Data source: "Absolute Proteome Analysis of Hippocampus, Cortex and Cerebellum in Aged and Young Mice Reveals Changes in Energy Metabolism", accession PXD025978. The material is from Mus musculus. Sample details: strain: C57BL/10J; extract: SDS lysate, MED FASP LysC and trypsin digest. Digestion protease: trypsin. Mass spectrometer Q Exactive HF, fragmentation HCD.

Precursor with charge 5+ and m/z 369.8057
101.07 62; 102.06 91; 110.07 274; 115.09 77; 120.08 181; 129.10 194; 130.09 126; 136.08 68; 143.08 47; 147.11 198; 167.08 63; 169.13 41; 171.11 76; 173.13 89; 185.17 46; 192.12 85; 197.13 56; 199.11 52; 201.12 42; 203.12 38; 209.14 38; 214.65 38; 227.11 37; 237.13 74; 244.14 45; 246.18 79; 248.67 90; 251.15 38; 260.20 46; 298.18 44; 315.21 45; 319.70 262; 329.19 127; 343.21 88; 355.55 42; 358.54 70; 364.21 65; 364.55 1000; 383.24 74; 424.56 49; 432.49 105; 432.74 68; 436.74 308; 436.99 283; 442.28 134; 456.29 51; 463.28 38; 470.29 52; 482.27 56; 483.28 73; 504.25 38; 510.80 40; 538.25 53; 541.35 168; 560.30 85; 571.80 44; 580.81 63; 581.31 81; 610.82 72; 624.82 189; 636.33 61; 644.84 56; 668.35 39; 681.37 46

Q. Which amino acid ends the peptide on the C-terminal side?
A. K, lysine.

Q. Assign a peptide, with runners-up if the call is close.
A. TSRVLQYRSEEIHVK (prob. 0.99)

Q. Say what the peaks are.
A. Q immonium (101.07); E immonium (102.06); H immonium (110.07); y1-H2O (129.10); y1-NH3 (130.09); Y immonium (136.08); y1 (147.11); y3^2+ (192.12); y2 (246.18); y4^2+ (248.67); b6^2+ (343.21); int(SRVL) (456.29); y9-H2O^2+ (571.80); y9^2+ (580.81); b10^2+ (610.82); y10-NH3^2+ (636.33); y10^2+ (644.84)